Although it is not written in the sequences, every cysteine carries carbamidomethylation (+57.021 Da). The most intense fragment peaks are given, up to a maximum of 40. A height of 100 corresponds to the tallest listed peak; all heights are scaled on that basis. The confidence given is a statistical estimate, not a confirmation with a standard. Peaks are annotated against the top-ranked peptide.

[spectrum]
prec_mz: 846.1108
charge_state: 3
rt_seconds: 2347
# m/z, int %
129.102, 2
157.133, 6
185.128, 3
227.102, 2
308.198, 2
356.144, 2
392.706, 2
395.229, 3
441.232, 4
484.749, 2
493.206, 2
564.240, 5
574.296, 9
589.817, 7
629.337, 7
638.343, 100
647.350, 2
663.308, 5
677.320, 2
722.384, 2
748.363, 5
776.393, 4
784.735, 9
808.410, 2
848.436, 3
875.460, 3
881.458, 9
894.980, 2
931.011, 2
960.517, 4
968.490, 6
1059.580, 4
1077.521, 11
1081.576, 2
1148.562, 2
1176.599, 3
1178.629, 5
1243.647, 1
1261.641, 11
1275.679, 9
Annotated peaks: y5 at 647.350 | y6(2+) +H at 392.706 | y7 +P at 881.458 | y7(2+) at 441.232 | y8 +S at 968.490 | y8(2+) at 484.749 | y9 +L at 1081.576 | y10 +P at 1178.629 | y10(2+) at 589.817 | y11 +P at 1275.679 | y11(2+) at 638.343 | y16(2+) at 894.980 | y21(2+) at 1176.599 | y21(3+) at 784.735 | y22(3+) +A at 808.410 | b2 +IA at 185.128 | b6 at 677.320 | b7 +A at 748.363 | b9 +VL at 960.517 | b10 +V at 1059.580 | b12 +SD at 1261.641 | y1-H2O at 129.102 | y5-H2O at 629.337 | a2 at 157.133 | int(PE) at 227.102 | int(PPL) at 308.198 | int(PEE) at 356.144 | int(PPLS) at 395.229 | int(PEEH) at 493.206 | int(PEEHA) at 564.240 | int(PEEHAV) at 663.308
Best hit: IAPEEHAVLVSDPPLSPHTNREK 99%
Mods: none | Error: +1.0 ppm | Intensity explained: 86% | Bond coverage: 13 of 22 | Protein: Actin-like protein 7A (ACTL7A, Q9Y615) | Location: 160-182 | Organism: Homo sapiens | Residues the ladder does not order: P3-H6, V8-L9, S11-D12, T19-K23

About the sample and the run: The biological material was derived from Homo sapiens. The sample: material: ejaculated spermatozoa. Digestion was done with trypsin. Fragmentation | HCD.